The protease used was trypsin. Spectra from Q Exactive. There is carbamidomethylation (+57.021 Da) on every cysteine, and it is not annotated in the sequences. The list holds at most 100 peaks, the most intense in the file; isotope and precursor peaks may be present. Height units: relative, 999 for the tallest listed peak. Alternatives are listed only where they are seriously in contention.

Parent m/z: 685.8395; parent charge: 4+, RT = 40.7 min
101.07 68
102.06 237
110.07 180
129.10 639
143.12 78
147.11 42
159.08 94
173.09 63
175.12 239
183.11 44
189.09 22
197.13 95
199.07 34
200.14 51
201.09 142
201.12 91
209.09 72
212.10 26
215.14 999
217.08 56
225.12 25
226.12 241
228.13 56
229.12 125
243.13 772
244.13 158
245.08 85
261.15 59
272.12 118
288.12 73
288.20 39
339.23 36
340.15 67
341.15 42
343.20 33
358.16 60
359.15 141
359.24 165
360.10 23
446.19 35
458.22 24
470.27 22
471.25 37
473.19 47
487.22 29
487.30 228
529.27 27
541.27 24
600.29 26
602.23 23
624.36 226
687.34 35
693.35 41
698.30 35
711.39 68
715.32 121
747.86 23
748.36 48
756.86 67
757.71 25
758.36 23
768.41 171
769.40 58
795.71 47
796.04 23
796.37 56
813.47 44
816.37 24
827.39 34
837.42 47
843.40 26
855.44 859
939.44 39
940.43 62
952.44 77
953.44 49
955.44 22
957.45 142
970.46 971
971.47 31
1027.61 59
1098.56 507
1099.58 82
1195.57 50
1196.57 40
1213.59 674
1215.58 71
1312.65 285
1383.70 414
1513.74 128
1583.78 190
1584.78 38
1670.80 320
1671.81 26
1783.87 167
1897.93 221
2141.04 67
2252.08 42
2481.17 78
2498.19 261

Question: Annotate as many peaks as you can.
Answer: y1 175.12 | y2 288.20 | y3 359.24 | y4 487.30 | y5 624.36 | y6 711.39 | y7 768.41 | y8 855.44 | y9 970.46 | y10 1098.56 | y11 1213.59 | y12 1312.65 | y13 1383.70 | y14++ 756.86 | y15 1583.78 | y16 1670.80 | y17 1783.87 | y18 1897.93 | y20 2141.04 | y22+++ 795.71 | y23 2498.19 | b2 243.13 | b4 471.25 | b5 600.29 | b6 715.32 | b7 843.40 | b8 957.45 | y4-NH3 470.27 | y8-H2O 837.42 | y10-NH3++ 541.27 | y11-H2O 1195.57 | y14-H2O++ 747.86 | y14-NH3++ 748.36 | y16-NH3++ 827.39 | y21-H2O 2252.08 | y23-NH3 2481.17 | b2-H2O 225.12 | b8-H2O 939.44 | b8-NH3 940.43 | a2 215.14 | int(SA) 159.08 | int(AE-CO) 173.09 | int(LS-H2O) 183.11 | int(NL-CO) 200.14 | int(AE) 201.09 | int(LS) 201.12 | int(DE-CO) 217.08 | int(NL) 228.13 | int(LD) 229.12 | int(DK) 244.13 | int(DE) 245.08 | int(AEA) 272.12 | int(SAE) 288.12 | int(ELD-H2O) 340.15 | int(VDK) 343.20 | int(ELD) 358.16 | int(DKD) 359.15 | int(DED) 360.10 | int(DKDS) 446.19 | int(VDKD) 458.22 | int(LDED) 473.19 | immonium Q 101.07 | immonium E 102.06 | immonium H 110.07 | y22+++ 13C 796.04 | y22+++ 13C2 796.37 | y9 13C 971.47 | y10 13C 1099.58 | y11-H2O 13C 1196.57 | y15 13C 1584.78 | y16 13C 1671.81

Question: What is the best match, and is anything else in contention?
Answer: LELDEDKNLSAEAVDKDSGSHQALR [confident, 99%]

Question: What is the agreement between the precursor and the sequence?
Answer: A theoretical m/z of 685.8401 puts the error at -0.8 ppm.

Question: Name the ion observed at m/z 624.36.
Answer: Assignment for m/z 624.36: y5, i.e. the last 5 residues (HQALR), charge 1+.

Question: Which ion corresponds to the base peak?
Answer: At m/z 215.14: a2, corresponding to the first 2 residues (LE), charge 1+, minus CO.

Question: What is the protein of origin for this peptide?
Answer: LysM domain-containing protein (HMPREF9195_00644, A0AA87TFU2, Treponema medium), residues 79 to 103.